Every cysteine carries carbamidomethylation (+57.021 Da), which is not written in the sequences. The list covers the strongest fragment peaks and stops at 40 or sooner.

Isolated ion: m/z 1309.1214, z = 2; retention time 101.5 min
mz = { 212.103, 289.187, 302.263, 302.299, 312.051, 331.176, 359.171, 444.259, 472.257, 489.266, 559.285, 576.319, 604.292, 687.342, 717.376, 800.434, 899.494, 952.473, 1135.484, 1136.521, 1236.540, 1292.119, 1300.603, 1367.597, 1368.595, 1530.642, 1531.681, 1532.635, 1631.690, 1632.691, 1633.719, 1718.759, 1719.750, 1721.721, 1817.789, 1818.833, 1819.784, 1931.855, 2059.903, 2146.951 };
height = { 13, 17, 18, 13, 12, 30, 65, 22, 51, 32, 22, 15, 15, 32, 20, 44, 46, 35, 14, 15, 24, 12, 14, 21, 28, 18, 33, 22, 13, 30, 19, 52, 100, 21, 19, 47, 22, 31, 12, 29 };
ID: PGGFISQLVSTYMTSSEDLDAEAAK (confident)
Molecular formula: C113H177N27O42S
Intensity explained: 64%
Backbone bonds with an ion: 15 of 24
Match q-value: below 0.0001
From protein: Uncharacterized protein (Esi_0220_0016, D8LIM4)
Location: 2-26
Peaks accounted for:
b3	212.10
y3	289.19
a4	331.18
b4	359.17
a5	444.26
b5	472.26
y5	489.27
b6	559.29
y6	604.29
b7	687.34
y7	717.38
b8	800.43
b9	899.49
y12	1236.54
precursor-NH3^2	1300.60
y13	1367.60
y13 13C	1368.60
y14	1530.64
y15	1631.69
y16	1718.76
y16 13C	1719.75
y17	1817.79

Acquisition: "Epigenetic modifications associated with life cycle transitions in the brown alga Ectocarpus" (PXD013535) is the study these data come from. Species sampled: Ectocarpus siliculosus. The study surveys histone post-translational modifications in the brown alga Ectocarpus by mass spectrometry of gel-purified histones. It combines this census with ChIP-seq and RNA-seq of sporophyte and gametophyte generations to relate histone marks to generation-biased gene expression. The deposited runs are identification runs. Experimental condition: strain: Ec32; material: histones from isolated nuclei; extract: acid-extracted histones, SDS-PAGE gel band, protease digest. The protein sample was treated with trypsin for digestion. Fragmentation was carried out by HCD, with Q Exactive HF-X as the instrument.